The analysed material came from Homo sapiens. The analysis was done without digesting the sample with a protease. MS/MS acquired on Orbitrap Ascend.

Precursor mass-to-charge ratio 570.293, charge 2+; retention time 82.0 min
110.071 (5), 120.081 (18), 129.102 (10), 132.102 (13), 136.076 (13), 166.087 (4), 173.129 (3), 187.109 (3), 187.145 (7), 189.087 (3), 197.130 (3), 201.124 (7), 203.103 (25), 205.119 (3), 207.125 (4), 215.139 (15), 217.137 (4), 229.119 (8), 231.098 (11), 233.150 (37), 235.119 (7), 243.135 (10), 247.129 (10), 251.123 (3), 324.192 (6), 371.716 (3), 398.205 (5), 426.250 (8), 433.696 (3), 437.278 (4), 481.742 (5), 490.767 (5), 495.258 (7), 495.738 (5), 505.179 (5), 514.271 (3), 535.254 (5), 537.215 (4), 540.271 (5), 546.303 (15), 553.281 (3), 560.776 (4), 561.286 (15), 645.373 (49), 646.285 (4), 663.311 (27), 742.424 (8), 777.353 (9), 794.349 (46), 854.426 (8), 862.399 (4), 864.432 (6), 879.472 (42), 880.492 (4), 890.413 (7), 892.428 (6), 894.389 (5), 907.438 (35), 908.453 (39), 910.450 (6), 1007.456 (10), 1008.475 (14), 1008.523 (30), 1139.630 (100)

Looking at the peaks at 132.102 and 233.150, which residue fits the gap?
Peak-to-peak difference 101.048; matches threonine (T), residue mass 101.048.

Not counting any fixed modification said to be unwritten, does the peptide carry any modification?
Modifications to report: none.

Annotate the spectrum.
y1 at 132.102, Y immonium at 136.076, y2-H2O at 215.139, y2 at 233.150, b8-H2O++ at 495.738, b4 at 535.254, internal NYQM at 537.215, precursor-H2O++ at 561.286, b5-NH3 at 646.285, b5 at 663.311, b6 at 794.349, y7-H2O at 864.432, b7-NH3 at 890.413, b7 at 907.438, b8 at 1008.475

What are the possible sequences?
KENYQMLTL, confident

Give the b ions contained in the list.
b4, b5, b6, b7 and b8.

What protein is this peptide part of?
Structural maintenance of chromosomes protein 4 (SMC4, Q9NTJ3), residues 1147 to 1155.

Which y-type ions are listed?
y1 and y2.

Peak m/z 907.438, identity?
The ion b7 accounts for m/z 907.438: the first 7 residues (KENYQML), charge 1+.